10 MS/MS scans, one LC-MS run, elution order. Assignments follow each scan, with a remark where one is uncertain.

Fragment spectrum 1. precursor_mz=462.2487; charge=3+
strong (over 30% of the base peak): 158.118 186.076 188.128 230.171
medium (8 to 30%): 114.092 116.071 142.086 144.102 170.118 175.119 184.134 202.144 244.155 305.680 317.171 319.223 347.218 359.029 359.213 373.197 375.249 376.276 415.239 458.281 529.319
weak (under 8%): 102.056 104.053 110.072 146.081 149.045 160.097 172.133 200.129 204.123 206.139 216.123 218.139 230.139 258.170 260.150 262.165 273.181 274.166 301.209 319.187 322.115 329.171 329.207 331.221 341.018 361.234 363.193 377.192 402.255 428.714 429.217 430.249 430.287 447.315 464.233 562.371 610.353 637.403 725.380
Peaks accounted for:
mz,ion
376.276,y1
610.353,y3
305.680,y3^2
725.380,y4
363.193,y4^2
428.714,y5^2
464.233,y6^2
359.213,b1
458.281,b2
529.319,b3
331.221,a1
430.287,a2
102.056,imm E
104.053,imm M
110.072,imm H
230.171,cleaved tag
Sequence: [+229.1629]-EVAMDD[-18.0106]HK[+229.1629] [85%]
Precursor error: +1.5 ppm | Organism: Mus musculus

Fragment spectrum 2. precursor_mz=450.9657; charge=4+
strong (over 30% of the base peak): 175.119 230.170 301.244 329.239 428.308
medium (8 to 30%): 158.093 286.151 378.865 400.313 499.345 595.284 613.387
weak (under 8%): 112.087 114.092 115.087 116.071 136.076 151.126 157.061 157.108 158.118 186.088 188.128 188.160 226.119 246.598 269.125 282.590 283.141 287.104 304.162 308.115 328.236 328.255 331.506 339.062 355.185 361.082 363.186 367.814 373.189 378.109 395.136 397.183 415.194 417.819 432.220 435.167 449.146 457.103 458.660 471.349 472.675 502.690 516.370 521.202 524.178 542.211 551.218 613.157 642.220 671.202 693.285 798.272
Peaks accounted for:
mz,ion
175.119,y1
304.162,y2
432.220,y3
595.284,y4
502.690,y8^2
551.218,y9^2
329.239,b1
428.308,b2
499.345,b3
613.387,b4
157.108,y1-18
158.093,y1-17
286.151,y2-18
415.194,y3-17
458.660,y7-17^2
542.211,y9-18^2
301.244,a1
400.313,a2
471.349,a3
186.088,AN internal
283.141,PAN internal
339.062,NAD[+37.9469] internal
112.087,imm R-17
136.076,imm Y
230.170,cleaved tag
Sequence: [+229.1629]-VVANSPANADYQER and a calcium ion in place of two protons (+37.947 Da), position not fixed by the fragments [90%]

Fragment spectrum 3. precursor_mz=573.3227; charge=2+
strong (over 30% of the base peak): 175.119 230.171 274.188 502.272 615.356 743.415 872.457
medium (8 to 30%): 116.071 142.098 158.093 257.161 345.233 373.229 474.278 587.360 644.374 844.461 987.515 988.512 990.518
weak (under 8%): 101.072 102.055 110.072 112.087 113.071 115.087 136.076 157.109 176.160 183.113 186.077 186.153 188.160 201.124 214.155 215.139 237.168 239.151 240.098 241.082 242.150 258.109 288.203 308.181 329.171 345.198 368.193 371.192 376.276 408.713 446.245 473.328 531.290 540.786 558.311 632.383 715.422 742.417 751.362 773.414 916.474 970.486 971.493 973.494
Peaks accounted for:
mz,ion
175.119,y1
274.188,y2
531.290,y4
644.374,y5
773.414,y6
373.229,b1
502.272,b2
615.356,b3
743.415,b4
872.457,b5
157.109,y1-18
158.093,y1-17
257.161,y2-17
345.233,a1
474.278,a2
587.360,a3
715.422,a4
844.461,a5
214.155,IQ-28 internal
240.098,QE-18 internal
242.150,IQ internal
258.109,QE internal
371.192,EIQ internal
101.072,imm Q
102.055,imm E
112.087,imm R-17
230.171,cleaved tag
Sequence: [+229.1629]-E[+14.0157]EIQEVR [90%]
Precursor error: +1.5 ppm

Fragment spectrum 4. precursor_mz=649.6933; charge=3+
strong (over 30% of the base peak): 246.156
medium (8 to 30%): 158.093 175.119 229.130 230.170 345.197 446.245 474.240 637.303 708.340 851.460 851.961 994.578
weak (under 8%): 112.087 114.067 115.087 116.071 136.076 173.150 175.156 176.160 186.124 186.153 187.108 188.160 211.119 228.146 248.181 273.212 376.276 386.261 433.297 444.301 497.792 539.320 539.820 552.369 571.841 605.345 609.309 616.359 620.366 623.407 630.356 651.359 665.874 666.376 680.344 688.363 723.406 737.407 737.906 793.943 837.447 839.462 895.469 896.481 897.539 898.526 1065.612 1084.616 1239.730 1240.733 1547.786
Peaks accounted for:
mz,ion
175.119,y1
246.156,y2
688.363,y6
571.841,y8^2
1239.730,y9
620.366,y9^2
345.197,b1
474.240,b2
637.303,b3
708.340,b4
630.356,b7^2
665.874,b8^2
737.407,b9^2
793.943,b10^2
851.460,b11^2
158.093,y1-17
228.146,y2-18
229.130,y2-17
446.245,a2
609.309,a3
680.344,a4
552.369,PPK[+229.1629] internal
623.407,APPK[+229.1629] internal
112.087,imm R-17
136.076,imm Y
230.170,cleaved tag
666.376,b8^2+i
737.906,b9^2+i
851.961,b11^2+i
Sequence: [+229.1629]-DEYAPPK[+229.1629]AE[+14.0157]LDAR [85%]
Precursor error: +3.4 ppm | Organism: Mus musculus

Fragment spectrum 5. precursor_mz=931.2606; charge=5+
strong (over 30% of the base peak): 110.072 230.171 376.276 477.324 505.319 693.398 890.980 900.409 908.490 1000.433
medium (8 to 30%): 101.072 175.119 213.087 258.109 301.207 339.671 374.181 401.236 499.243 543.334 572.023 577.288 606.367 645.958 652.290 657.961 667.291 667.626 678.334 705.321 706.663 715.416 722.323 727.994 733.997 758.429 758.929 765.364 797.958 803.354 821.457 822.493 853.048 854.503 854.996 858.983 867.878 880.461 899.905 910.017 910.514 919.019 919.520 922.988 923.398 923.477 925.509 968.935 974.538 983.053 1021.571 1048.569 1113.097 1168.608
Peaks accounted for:
mz,ion
376.276,y1
477.324,y2
606.367,y3
693.398,y4
821.457,y5
908.490,y6
1021.571,y7
797.958,y10^2
854.503,y11^2
919.019,y12^2
983.053,y13^2
1048.569,y14^2
1113.097,y15^2
301.207,b1
577.288,b3
678.334,b4
765.364,b5
803.354,b13^2
867.878,b14^2
1000.433,b16^2
667.291,b16^3
733.997,b18^3
910.017,y12-18^2
910.514,y12-17^2
974.538,y13-17^2
1168.608,y16-17^2
923.398,b15-17^2
258.109,QE internal
715.416,ELK[+229.1629]D internal
101.072,imm Q
110.072,imm H
230.171,cleaved tag
667.626,b16^3+i
919.520,y12^2+i
Sequence: [+229.1629]-AM[+15.9949]ETSTQSSGDHQEQHISVQEMQELK[+229.1629]DTLSQSETK[+229.1629] with an M+1 precursor [90%] / [+229.1629]-AM[+15.9949]ETSTQSSGDHQEQHISVQ[+0.9840]EMQELK[+229.1629]DTLSQSETK[+229.1629] [5%]
Organism: Mus musculus

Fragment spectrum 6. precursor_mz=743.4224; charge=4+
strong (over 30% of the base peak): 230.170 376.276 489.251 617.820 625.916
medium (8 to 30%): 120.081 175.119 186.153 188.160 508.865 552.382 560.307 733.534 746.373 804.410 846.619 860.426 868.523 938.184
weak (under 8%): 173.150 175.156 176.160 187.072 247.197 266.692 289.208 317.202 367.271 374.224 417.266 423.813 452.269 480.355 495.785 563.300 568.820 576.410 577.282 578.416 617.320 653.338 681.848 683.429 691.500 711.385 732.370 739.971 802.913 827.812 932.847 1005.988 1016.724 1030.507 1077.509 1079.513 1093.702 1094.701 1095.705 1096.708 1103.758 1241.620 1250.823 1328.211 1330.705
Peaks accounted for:
mz,ion
376.276,y1
733.534,y2
367.271,y2^2
846.619,y3
423.813,y3^2
480.355,y4^2
1016.724,y5
508.865,y5^2
1103.758,y6
552.382,y6^2
1250.823,y7
625.916,y7^2
683.429,y8^2
739.971,y9^2
868.523,y12^2
827.812,y17^3
317.202,b1
374.224,b2
489.251,b3
452.269,b5^2
495.785,b6^2
560.307,b7^2
617.820,b8^2
653.338,b9^2
681.848,b10^2
746.373,b11^2
802.913,b12^2
860.426,b13^2
1005.988,b16^2
289.208,a1
187.072,DA internal
120.081,imm F
230.170,cleaved tag
Sequence: [+229.1629]-SGDGK[+229.1629]SEDAGELDFSGLLK[+229.1629]K[+229.1629] with an M+1 precursor [99%]
Organism: Mus musculus

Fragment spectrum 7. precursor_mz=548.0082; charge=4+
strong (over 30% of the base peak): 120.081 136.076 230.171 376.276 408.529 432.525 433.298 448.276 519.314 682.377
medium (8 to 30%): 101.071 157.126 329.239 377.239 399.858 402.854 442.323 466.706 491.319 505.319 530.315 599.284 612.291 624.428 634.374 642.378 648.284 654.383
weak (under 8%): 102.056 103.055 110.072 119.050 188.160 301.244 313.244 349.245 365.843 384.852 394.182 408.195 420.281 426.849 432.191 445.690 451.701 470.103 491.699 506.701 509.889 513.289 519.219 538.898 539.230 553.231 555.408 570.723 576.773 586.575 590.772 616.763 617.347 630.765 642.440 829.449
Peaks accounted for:
mz,ion
376.276,y1
433.298,y2
634.374,y4
466.706,y6^2
616.763,y9^2
377.239,b1
448.276,b2
519.314,b3
682.377,b4
829.449,b5
530.315,y3-17
617.347,y4-17
349.245,a1
420.281,a2
491.319,a3
654.383,a4
101.071,imm Q
120.081,imm F
136.076,imm Y
230.171,cleaved tag
Sequence: [+229.1629]-FAAYFQQGDMESNGK[+229.1629] with a calcium ion in place of two protons (+37.947 Da) (unlocalised) [90%]
Organism: Mus musculus

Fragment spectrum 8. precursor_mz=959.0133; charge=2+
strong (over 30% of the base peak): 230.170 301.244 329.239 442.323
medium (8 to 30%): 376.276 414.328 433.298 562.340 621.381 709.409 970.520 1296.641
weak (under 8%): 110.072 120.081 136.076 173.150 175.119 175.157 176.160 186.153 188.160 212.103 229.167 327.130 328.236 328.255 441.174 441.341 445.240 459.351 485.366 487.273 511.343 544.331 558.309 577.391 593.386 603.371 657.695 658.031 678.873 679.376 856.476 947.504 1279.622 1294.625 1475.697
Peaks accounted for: no ion series assigned
Sequence: no reliable match

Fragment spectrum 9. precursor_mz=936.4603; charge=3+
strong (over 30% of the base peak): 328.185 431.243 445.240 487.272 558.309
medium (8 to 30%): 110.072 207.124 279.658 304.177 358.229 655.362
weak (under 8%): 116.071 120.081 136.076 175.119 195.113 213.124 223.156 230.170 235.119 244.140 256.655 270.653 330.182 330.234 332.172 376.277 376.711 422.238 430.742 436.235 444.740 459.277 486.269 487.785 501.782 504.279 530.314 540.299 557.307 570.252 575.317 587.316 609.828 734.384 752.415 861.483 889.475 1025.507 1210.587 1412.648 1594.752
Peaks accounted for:
mz,ion
175.119,y1
504.279,y4
358.229,b1
487.272,b2
558.309,b3
655.362,b4
752.415,b5
889.475,b6
445.240,b6^2
501.782,b7^2
575.317,b8^2
609.828,b9^2
486.269,y4-18
587.316,y5-64
734.384,y6-64
1025.507,y8-64
1210.587,y10-64
1412.648,y12-64
1594.752,y14-64
540.299,b3-18
436.235,b6-18^2
330.234,a1
459.277,a2
530.314,a3
861.483,a6
195.113,PP internal
207.124,PH-28 internal
235.119,PH internal
330.182,IFS[-18.0106] internal
332.172,PPH internal
110.072,imm H
120.081,imm F
136.076,imm Y
230.170,cleaved tag
Sequence: [+229.1629]-QEAPPHIFS[-18.0106]ISDNAYQFM[+15.9949]LTDR [55%] / [+229.1629]-QEAPPHIFSISD[-18.0106]NAYQFM[+15.9949]LTDR [15%] / [+229.1629]-QEAPPHIFSISDNAYQFM[+15.9949]LTD[-18.0106]R [5%] / [+229.1629]-QEAPPHIFSIS[-18.0106]DNAYQFM[+15.9949]LTDR [5%]

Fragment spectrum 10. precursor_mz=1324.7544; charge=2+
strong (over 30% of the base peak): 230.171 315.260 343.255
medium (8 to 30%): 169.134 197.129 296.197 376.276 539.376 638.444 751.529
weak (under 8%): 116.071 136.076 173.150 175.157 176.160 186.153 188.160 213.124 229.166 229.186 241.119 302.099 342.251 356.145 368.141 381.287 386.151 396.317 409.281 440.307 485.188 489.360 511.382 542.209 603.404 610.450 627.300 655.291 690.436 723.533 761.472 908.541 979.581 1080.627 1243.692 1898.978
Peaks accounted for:
mz,ion
376.276,y1
489.360,y2
603.404,y3
690.436,y4
761.472,y5
908.541,y6
979.581,y7
1080.627,y8
1243.692,y9
343.255,b1
440.307,b2
539.376,b3
638.444,b4
751.529,b5
315.260,a1
511.382,a3
610.450,a4
723.533,a5
169.134,PV-28 internal
197.129,PV internal
296.197,PVV internal
409.281,PVVL internal
485.188,PEDE[+14.0157] internal
542.209,PEDE[+14.0157]G internal
655.291,PEDE[+14.0157]GI internal
136.076,imm Y
230.171,cleaved tag
Sequence: [+229.1629]-IPVVLPEDE[+14.0157]GIYTAFASNIK[+229.1629] [40%] / [+229.1629]-IPVVLPE[+14.0157]DEGIYTAFASNIK[+229.1629] [40%] / [+229.1629]-IPVVLPED[+14.0157]EGIYTAFASNIK[+229.1629] [5%]
Organism: Mus musculus

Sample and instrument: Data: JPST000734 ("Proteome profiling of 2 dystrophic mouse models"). Biological source: Mus musculus. The protease here was trypsin. Instrument: Q Exactive, HCD.